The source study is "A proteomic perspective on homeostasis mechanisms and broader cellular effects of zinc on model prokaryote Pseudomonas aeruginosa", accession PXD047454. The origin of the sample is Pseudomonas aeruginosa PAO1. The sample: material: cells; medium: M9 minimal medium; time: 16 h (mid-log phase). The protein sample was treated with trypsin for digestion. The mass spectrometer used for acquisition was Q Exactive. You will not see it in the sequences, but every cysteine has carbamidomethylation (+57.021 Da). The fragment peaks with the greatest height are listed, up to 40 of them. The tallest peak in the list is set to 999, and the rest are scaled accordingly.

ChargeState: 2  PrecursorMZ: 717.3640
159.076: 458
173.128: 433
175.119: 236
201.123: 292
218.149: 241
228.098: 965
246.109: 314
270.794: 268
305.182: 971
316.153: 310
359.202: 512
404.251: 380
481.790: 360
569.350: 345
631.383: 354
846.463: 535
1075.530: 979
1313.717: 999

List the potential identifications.
SASLDNSQGGIVSAK
How sure: 99%

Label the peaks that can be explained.
218.149  y2
305.182  y3
404.251  y4
631.383  y7
846.463  y9
1075.530  y11
159.076  b2
246.109  b3
201.123  y2-NH3
228.098  b3-H2O